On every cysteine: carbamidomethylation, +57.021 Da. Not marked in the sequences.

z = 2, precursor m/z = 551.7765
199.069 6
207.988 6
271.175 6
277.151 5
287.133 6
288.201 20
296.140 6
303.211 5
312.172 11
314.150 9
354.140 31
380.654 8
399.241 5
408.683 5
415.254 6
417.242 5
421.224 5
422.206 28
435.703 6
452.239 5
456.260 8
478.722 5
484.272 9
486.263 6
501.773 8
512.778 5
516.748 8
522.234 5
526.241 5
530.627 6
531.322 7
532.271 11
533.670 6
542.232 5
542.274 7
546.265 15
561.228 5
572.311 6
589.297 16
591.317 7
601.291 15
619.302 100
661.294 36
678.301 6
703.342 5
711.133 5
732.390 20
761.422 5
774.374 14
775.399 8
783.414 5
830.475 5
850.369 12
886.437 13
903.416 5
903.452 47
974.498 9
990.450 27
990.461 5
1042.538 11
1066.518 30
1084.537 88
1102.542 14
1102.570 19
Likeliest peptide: QANGISDELR
Assignment confidence: 99%
Molecular formula: C44H75N15O18
Theoretical neutral mass: 1101.5415 Da
Share of listed intensity explained: 37%
Backbone bonds with an ion: 8 of 9
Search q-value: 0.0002
Precursor neutral mass: 1101.538 Da
Ions assigned:
ion	m/z
y5	619.302
y8	903.452
b4-NH3	354.140
y6	732.390
y2	288.201
y5-H2O	601.291
prec	1102.542
y8-NH3	886.437
y4	532.271
y9	974.498
b3	314.150
b3-H2O	296.140
y2-NH3	271.175
y3-H2O	399.241
y3	417.242

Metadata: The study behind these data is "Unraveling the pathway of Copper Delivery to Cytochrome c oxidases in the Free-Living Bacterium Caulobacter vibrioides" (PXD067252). Sampled organism(s): Caulobacter vibrioides NA1000. Sample details: strain: NA1000; material: whole cells. Enzyme used for proteolysis: trypsin. The data come from timsTOF Pro.